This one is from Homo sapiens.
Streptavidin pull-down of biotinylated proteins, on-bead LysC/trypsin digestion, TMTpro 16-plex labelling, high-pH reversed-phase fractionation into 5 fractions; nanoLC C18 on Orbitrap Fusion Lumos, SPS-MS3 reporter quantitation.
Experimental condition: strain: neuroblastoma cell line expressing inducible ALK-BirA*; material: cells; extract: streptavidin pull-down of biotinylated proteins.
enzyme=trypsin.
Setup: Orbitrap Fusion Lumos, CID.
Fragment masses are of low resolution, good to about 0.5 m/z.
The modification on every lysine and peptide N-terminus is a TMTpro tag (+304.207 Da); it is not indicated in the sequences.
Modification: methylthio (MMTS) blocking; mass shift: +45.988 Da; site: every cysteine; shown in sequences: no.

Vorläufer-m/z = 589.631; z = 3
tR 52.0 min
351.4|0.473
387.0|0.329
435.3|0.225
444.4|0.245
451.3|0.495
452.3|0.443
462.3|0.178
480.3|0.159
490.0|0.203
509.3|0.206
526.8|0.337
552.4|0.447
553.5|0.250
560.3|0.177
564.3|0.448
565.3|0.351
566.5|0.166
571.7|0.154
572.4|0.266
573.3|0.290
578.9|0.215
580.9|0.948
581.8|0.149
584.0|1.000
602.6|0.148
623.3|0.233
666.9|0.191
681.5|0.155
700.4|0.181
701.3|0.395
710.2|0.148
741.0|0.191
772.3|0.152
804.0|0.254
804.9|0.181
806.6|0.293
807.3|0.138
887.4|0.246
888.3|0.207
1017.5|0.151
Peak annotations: {"y5++": 351.4, "y6++": 387.0, "y3": 435.3, "y7++": 444.4, "b2": 509.3, "y4": 564.3, "precursor-H2O+++": 584.0, "b8++": 602.6, "b3": 623.3, "b9++": 666.9, "y5": 701.3, "y6": 772.3, "y7": 887.4}
Suggested sequence: FGNQEDAHEFLR
Certainty: near certain, 99%
Intensity explained: 38%; Protein match: Ubiquitin carboxyl-terminal hydrolase 36 (USP36, Q9P275); Protein's organism: Homo sapiens; Order not shown by the fragments: F1-G2, Q4-E5, F10-R12